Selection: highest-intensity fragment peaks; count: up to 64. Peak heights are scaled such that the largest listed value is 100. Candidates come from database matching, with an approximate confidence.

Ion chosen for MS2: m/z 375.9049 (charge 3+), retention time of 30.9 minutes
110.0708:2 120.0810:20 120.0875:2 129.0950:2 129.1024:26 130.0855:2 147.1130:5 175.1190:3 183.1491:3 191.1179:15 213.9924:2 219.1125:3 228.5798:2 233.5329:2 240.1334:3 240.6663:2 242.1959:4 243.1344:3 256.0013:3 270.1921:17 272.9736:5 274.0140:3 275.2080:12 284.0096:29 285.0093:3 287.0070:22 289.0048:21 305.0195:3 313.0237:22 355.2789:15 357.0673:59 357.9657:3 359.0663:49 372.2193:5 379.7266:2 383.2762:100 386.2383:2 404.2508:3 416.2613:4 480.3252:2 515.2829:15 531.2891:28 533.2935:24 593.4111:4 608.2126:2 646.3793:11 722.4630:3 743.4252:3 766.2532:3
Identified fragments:
129.10,y1-18
130.09,y1-17
147.11,y1
240.67,b4(2+)
242.20,a2
270.19,b2
275.21,y2
355.28,a3
372.22,y6(2+)
383.28,b3
386.24,y3-18
404.25,y3
480.33,b4
515.28,y4-18
533.29,y4
593.41,b5
646.38,y5
722.46,b6
743.43,y6
Call: RLLPIEEKK (prob. 99%)
Chemical formula: C51H92N14O14; Precursor error: +1.0 ppm; Protein's organism: Homo sapiens; Neutral mass: 1124.693 Da

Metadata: In terms of species, the sample is from Homo sapiens. Digest: trypsin. The experiment used HCD for fragmentation.